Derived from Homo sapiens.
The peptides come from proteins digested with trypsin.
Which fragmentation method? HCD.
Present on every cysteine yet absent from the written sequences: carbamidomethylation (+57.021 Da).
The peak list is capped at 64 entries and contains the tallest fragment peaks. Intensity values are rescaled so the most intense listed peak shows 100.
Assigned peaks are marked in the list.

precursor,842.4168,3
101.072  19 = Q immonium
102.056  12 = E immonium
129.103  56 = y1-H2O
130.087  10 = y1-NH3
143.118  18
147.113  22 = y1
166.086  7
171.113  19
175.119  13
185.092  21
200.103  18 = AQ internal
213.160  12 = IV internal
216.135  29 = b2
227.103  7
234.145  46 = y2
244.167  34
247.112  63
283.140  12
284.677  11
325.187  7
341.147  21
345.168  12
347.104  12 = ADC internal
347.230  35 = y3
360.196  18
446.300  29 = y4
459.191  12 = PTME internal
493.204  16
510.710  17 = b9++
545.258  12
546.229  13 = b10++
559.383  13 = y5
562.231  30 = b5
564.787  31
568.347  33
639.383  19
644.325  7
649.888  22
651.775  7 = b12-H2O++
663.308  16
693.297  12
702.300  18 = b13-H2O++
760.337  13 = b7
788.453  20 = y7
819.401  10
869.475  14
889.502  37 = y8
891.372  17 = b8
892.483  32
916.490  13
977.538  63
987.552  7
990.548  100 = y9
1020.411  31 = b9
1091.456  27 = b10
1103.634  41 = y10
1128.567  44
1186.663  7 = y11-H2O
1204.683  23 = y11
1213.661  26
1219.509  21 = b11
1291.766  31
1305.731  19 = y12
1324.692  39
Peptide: SKADCPTMEAQTTLTTNDIVISK with an M+1 precursor, probable, 90%
Elemental formula: C104H178N28O40S2 | Calculated monoisotopic mass: 2523.2197 Da | Protein: Protein Red (IK, Q13123) | Residues: 259-281 | Precursor neutral mass: 2524.229 Da (M+1 peak)